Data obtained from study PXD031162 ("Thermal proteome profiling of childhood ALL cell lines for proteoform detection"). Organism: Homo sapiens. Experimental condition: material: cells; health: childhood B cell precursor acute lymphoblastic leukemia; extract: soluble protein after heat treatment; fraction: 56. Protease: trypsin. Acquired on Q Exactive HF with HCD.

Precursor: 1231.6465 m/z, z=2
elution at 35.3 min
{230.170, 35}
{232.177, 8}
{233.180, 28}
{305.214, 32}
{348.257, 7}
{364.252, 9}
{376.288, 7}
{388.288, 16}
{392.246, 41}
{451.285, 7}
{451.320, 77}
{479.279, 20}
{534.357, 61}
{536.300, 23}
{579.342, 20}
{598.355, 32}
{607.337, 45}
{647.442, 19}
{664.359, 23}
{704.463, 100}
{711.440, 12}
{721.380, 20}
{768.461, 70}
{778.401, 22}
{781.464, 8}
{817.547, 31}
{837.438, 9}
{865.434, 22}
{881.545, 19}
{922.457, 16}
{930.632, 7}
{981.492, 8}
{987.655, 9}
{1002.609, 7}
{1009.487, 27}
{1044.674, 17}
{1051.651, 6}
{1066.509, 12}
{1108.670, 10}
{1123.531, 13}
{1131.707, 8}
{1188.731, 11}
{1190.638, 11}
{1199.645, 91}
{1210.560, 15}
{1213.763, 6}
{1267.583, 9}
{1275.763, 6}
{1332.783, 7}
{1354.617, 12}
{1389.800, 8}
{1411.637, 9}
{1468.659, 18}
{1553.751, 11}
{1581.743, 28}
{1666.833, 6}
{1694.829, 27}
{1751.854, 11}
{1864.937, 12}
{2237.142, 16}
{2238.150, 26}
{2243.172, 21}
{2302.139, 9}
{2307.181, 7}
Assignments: 451.320 is y1 | 598.355 is y2 | 711.440 is y3 | 768.461 is y4 | 881.545 is y5 | 1051.651 is y7 | 1108.670 is y8 | 392.246 is b1 | 479.279 is b2 | 536.300 is b3 | 607.337 is b4 | 664.359 is b5 | 721.380 is b6 | 778.401 is b7 | 865.434 is b8 | 922.457 is b9 | 1009.487 is b10 | 1066.509 is b11 | 1123.531 is b12 | 1210.560 is b13 | 1267.583 is b14 | 1354.617 is b15 | 1411.637 is b16 | 1468.659 is b17 | 1581.743 is b18 | 1694.829 is b19 | 1751.854 is b20 | 1864.937 is b21 | 534.357 is y2-CH4SO | 647.442 is y3-CH4SO | 704.463 is y4-CH4SO | 817.547 is y5-CH4SO | 930.632 is y6-CH4SO | 987.655 is y7-CH4SO | 1044.674 is y8-CH4SO | 1131.707 is y9-CH4SO | 1188.731 is y10-CH4SO | 1275.763 is y11-CH4SO | 1332.783 is y12-CH4SO | 1389.800 is y13-CH4SO | 364.252 is a1 | 451.285 is a2 | 579.342 is a4 | 837.438 is a8 | 981.492 is a10 | 1553.751 is a18 | 1666.833 is a19 | 1199.645 is precursor-CH4SO^2 | 305.214 is intact tag
Matches:
- [TMTpro]-SSGAGGGSGSGGSGSGGLIGLM[Oxidation]K[TMTpro] (confidence 0.99)
Molecular formula: C88[13C]14H174N26[15N]4O37S
Mass error: +2.3 ppm
Matched intensity: 84%
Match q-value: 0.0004
Protein: E3 ubiquitin-protein ligase CBL (CBL, P22681)
Residues: 8-30
Species: Homo sapiens
Residues whose order the peaks leave open: none